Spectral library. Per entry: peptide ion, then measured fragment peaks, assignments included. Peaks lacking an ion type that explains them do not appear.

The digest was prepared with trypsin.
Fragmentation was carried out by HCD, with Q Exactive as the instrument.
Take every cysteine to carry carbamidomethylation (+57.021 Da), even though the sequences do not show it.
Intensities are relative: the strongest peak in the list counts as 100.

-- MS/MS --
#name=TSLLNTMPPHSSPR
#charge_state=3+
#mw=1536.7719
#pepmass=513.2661
MZ|abundance|Annotation
104.053|18.5|imm M
110.072|41.7|imm H
161.092|18.3|a2
171.077|10.6|b2-H2O
175.119|16.2|y1
189.088|21.1|b2
284.161|34.3|b3-H2O
292.152|12.7|y5(2+)
302.172|7.1|b3
329.183|13.0|int(LNT)
340.677|13.6|y6(2+)
389.204|76.3|y7(2+)
446.238|7.4|y4
583.299|7.0|y5
680.344|28.6|y6
777.401|100.0|y7
908.446|10.3|y8
1009.480|7.0|y9
Chance of being right: 0.99

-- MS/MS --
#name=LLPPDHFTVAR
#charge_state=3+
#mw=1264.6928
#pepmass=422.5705
MZ|abundance|Annotation
110.072|14.5|imm H
120.081|12.7|imm F
158.093|2.9|y1-NH3
173.129|7.3|int(TV-CO)
175.119|14.0|y1
199.181|100.0|a2
201.124|3.0|int(TV)
227.175|34.9|b2
253.093|2.3|int(DH)
310.139|2.5|int(PPD)
345.226|2.1|y3
347.182|3.7|y9(3+)
365.703|6.2|y6(2+)
446.273|7.2|y4
447.199|3.8|int(PPDH)
462.736|4.4|y8-H2O(2+)
471.744|16.4|y8(2+)
520.270|20.4|y9(2+)
593.341|7.3|y5
845.426|3.6|y7
942.480|6.0|y8
Chance of being right: 0.99